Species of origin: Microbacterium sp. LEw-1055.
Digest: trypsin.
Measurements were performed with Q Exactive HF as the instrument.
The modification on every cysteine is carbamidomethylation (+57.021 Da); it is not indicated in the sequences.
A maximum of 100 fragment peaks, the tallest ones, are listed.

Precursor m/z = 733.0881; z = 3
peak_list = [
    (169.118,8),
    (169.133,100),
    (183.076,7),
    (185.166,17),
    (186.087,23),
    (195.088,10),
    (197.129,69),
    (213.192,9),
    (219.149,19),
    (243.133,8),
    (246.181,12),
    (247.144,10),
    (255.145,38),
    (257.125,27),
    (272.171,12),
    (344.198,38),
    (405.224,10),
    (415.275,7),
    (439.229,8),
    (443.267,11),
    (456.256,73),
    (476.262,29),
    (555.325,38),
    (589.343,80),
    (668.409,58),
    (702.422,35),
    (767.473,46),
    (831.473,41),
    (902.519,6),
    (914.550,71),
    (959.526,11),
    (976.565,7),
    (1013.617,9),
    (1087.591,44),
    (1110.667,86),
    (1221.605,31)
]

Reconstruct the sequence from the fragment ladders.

The precursor ion (m/z 733.0881, charge 3+) has a neutral mass of 2196.242 Da.

Reading from the C-terminal end, the y series starts at water plus a proton (19.018):
y2 272.171: +253.153 = a gap that may be P + R (this step gives no order)
y4 456.256: +184.085 = a gap that may be P + S (this step gives no order)
y5 555.325: +99.069 = V
y6 668.409: +113.084 = L/I
y7 767.473: +99.064 = V
y8 914.550: +147.077 = F
y9 1013.617: +99.067 = V
y10 1110.667: +97.050 = P
Subtracting the last y ion from MH+: 1086.58 = residues left unassigned

The b ions, taken from the N-terminus, build up from a proton (1.007):
b2 195.088: +194.081 = a gap that may be G + H (this step gives no order)
b4 405.224: +210.136 = a gap that may be L/I + P (this step gives no order)
b5 476.262: +71.038 = A
b6 589.343: +113.081 = L/I
b7 702.422: +113.079 = L/I
b8 831.473: +129.051 = E
b9 902.519: +71.046 = A
b10 959.526: +57.007 = G
b11 1087.591: +128.065 = Q

What the steps support is <194.081><210.136>ALLEAGQPVFVLV<184.085><253.153>; they leave the rest open. Leu and Ile weigh the same, so both are written L.

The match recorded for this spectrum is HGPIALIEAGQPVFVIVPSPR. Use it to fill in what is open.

- HG: calculated 194.080, observed 194.081
- PI: calculated 210.137, observed 210.136
- PS: calculated 184.085, observed 184.085
- PR: calculated 253.154, observed 253.153
Calculated mass 2196.242 Da; observed 2196.242 Da.

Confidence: 99%
Annotation: {"169.133": "int. PV-CO", "1110.667": "y10", "589.343": "b6", "456.256": "y4", "914.550": "y8", "197.129": "int. PV", "668.409": "y6", "767.473": "y7", "1087.591": "b11", "831.473": "b8", "255.145": "y2-NH3", "344.198": "int. PVF", "555.325": "y5", "702.422": "b7", "476.262": "b5", "257.125": "int. AGQ", "186.087": "int. GQ", "219.149": "int. VF-CO", "272.171": "y2", "443.267": "int. PVFV", "959.526": "b10", "405.224": "b4", "195.088": "b2", "247.144": "int. VF", "1013.617": "y9", "439.229": "y4-NH3", "243.133": "int. IE", "902.519": "b9"}